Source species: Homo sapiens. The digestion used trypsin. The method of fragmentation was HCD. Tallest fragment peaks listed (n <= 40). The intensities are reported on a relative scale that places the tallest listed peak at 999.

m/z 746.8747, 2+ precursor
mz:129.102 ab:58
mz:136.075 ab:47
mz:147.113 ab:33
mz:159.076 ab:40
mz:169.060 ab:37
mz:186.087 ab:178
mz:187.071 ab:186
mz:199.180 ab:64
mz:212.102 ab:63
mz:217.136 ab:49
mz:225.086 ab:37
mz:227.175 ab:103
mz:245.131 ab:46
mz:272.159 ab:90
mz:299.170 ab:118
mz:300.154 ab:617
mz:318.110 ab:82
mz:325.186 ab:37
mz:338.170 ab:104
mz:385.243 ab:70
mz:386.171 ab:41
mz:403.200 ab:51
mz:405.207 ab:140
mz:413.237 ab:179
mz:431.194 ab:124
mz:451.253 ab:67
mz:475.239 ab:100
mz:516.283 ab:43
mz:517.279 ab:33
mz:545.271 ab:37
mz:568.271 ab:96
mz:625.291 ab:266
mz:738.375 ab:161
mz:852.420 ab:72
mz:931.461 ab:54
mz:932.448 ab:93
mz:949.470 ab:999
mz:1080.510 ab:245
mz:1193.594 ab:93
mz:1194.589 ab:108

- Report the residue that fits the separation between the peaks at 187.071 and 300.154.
  Difference 113.083, in line with leucine or isoleucine (L/I) (residue mass 113.084).

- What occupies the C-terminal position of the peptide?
  K, that is, lysine.

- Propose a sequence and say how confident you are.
  1. GQ[Deamidated]ILMPNIGYGSNK (0.99)

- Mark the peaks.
  949.470 y9 | 300.154 b3 | 625.291 y6 | 1080.510 y10 | 187.071 b2 | 413.237 b4 | 738.375 y7 | 405.207 y4 | 1194.589 y11 isotope | 227.175 internal IL | 475.239 y9++ | 568.271 y5 | 1193.594 y11 | 932.448 y9-NH3 | 272.159 a3 | 852.420 y8 | 385.243 a4 | 199.180 internal IL-CO | 212.102 internal PN | 129.102 y1-H2O | 931.461 y9-H2O | 217.136 internal LM-CO | 136.075 immonium Y | 245.131 internal LM | 159.076 a2 | 325.186 internal PNI | 545.271 internal PNIGY | 169.060 b2-H2O | 147.113 y1

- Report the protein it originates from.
  Large ribosomal subunit protein eL32 (RPL32, P62910), residues 51 to 64.

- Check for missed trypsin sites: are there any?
  It has none.